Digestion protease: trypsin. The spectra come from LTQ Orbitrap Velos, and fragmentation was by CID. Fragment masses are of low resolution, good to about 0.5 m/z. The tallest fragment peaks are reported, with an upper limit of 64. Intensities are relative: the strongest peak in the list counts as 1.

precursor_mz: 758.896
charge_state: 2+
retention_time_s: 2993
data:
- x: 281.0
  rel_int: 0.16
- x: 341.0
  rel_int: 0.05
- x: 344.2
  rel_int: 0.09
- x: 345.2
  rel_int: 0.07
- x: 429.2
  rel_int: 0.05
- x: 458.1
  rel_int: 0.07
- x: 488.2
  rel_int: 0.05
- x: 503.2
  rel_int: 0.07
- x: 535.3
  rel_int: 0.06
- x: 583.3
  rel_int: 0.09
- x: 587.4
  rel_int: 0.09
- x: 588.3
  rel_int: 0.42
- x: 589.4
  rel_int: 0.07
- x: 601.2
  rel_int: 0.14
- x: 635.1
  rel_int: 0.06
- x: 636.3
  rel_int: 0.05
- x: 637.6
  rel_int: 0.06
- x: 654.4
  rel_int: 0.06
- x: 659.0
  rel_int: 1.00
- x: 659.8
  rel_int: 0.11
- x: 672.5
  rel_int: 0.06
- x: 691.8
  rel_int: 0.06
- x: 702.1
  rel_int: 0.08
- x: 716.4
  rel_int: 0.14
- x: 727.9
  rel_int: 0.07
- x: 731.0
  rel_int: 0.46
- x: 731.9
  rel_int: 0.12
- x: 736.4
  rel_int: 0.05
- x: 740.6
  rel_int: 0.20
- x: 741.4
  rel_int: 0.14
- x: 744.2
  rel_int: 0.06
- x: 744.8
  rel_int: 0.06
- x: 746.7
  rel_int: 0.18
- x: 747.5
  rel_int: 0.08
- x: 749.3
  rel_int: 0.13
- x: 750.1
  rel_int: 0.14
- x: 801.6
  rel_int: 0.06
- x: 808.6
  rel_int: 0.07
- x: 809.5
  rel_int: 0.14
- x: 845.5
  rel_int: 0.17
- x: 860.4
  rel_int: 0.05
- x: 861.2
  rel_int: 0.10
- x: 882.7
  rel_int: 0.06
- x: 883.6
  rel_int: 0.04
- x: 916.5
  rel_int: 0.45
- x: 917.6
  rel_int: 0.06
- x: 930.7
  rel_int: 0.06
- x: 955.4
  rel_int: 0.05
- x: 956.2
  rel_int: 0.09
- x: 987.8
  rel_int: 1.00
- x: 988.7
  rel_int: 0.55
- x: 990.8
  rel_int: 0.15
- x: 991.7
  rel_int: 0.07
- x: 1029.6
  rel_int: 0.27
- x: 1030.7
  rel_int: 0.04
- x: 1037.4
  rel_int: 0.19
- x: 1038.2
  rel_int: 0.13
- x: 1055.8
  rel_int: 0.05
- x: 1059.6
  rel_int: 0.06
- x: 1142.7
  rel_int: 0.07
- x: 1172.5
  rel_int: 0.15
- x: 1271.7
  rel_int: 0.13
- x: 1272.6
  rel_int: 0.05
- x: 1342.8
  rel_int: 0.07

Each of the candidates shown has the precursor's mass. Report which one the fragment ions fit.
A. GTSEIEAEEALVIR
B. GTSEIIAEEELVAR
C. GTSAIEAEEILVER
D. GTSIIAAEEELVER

The peptide is GTSEIIAEEELVAR (B).

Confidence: 0.99
Fragment assignments: y3 345.2, b5 488.2, b6-H2O 583.3, y5 587.4, b6 601.2, b7-H2O 654.4, b7 672.5, y6 716.4, precursor-H2O^2 750.1, y7 845.5, y8 916.5, y8 M+1 917.6, y9 1029.6, y9 M+1 1030.7, b10 1059.6, y10 1142.7, b11 1172.5, y11 or b12 1271.7, b13 1342.8